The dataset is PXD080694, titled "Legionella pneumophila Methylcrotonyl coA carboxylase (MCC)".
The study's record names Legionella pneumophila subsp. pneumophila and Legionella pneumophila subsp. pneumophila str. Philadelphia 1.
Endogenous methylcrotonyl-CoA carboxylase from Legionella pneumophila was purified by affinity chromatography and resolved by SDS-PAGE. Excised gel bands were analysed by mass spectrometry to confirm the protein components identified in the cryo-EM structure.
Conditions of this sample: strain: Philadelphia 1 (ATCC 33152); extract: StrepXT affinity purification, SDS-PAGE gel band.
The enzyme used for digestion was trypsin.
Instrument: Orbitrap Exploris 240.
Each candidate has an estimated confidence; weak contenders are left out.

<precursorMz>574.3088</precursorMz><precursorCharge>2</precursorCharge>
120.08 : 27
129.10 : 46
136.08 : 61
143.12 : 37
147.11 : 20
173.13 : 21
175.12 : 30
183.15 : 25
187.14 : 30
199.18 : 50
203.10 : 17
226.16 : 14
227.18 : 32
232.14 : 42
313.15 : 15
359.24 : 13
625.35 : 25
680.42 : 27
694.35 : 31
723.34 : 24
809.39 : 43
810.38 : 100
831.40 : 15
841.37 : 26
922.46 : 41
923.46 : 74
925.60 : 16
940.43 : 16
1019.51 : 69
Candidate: KPLDAYLN(deam)GR
Match confidence: secure
Error: -0.2 ppm | Share of listed intensity explained: 34% | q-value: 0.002 | Residues whose order the peaks leave open: A5-N8
Ions assigned: 175.12 (y1+), 232.14 (y2+), 694.35 (y6+), 809.39 (y7+), 922.46 (y8+), 1019.51 (y9+), 226.16 (b2+), 136.08 (imm. Y)